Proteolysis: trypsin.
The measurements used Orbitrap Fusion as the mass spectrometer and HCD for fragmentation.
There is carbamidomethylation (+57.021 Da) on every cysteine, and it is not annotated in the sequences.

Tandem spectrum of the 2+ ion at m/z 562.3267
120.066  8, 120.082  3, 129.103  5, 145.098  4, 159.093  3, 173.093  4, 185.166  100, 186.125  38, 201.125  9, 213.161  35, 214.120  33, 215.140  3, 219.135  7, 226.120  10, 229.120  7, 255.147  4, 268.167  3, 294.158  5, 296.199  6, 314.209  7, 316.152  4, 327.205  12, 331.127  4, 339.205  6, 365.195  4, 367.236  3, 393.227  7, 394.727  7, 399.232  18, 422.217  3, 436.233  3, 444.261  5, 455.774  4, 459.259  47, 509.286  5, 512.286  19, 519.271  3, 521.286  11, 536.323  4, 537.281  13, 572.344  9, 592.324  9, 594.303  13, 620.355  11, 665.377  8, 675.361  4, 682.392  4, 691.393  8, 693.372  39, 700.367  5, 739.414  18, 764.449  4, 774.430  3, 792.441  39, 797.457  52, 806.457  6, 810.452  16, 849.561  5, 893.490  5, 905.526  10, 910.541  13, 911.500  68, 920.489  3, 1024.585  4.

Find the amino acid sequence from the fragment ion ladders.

The precursor, m/z 562.3267 with charge state 2+, has neutral mass 1122.639 Da.

From a start of water plus a proton (19.018), the y ions read from the C-terminal end:
y1 120.066: +101.048 = T
y2 219.135: +99.069 = V
y? 512.286: +293.151 = maybe H + R; order not shown
y? 682.392: +170.106 = maybe A + V, or G + L/I; order not shown
y? 739.414: +57.022 = G
y? 810.452: +71.038 = A
y? 911.500: +101.048 = T
y? 1024.585: +113.085 = L/I
How far from the last y ion to MH+? 99.06 = V

The b series goes from the N-terminus, and its starting value is a proton (1.007):
b2 213.161: +212.154 = maybe L/I + V; order not shown
b3 314.209: +101.048 = T
b? 806.457: +492.248 = an unread stretch
b? 905.526: +99.069 = V
Between the last b ion and the whole peptide (MH+ - H2O): 200.11 = maybe L/I + S, or T + V; order not shown

From b 806.457, y 512.286 and the neutral mass: 194.09 = maybe G + H, or P + P; order not shown

Partial sequence: VLTAG(170.106 Da)(194.09 Da)VVT. Leu and Ile weigh the same, so both are written L.

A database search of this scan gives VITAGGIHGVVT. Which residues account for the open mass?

The gap of 170.106 is GI, calculated 170.106.
The gap of 194.09 is HG, calculated 194.080.
Peptide mass: 1122.640 Da (calculated).

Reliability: 99%
Assigned peaks:
120.066: y1
219.135: y2
512.286: y5
682.392: y7
739.414: y8
810.452: y9
911.500: y10
1024.585: y11
213.161: b2
314.209: b3
806.457: b9
905.526: b10
201.125: y2-H2O
792.441: y9-H2O
893.490: y10-H2O
296.199: b3-H2O
367.236: b4-H2O
394.727: b9-H2O 2+
444.261: b10-H2O 2+
185.166: a2
145.098: TA-CO internal
173.093: TA internal
215.140: IT internal
294.158: HGV internal
365.195: GGIH internal
393.227: HGVV internal